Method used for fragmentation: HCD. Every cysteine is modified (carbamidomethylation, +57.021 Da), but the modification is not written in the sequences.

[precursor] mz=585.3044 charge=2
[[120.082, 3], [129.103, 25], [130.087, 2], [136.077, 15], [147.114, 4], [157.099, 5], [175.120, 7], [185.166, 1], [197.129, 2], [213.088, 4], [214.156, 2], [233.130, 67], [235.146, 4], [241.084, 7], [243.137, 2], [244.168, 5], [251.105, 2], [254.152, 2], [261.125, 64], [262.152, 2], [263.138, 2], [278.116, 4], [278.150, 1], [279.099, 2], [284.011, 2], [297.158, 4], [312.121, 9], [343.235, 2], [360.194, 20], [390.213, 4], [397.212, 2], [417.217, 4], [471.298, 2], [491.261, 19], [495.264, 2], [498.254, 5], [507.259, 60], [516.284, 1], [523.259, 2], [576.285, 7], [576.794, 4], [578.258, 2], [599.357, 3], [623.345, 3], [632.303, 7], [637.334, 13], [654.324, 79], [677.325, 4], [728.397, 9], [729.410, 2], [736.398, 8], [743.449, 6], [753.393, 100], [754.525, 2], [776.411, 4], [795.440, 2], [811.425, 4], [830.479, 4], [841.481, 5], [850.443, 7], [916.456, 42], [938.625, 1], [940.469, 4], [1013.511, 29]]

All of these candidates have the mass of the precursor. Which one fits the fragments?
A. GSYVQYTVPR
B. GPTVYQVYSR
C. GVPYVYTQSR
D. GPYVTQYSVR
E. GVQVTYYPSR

(C)

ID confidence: 0.99
Fragment annotation: a2 129.10, imm(Y) 136.08, b2 157.10, y1 175.12, int(VP) 197.13, int(PY-CO) 233.13, int(YV-CO) 235.15, b3 254.15, int(PY) 261.13, y2 262.15, int(YV) 263.14, int(VPY) 360.19, y3 390.21, b4 417.22, y4 491.26, y8-H2O++ 498.25, y8++ 507.26, b5 516.28, int(PYVY) 523.26, parent-NH3++ 576.79, y5 654.32, y6 753.39, y7 916.46, y8 1013.51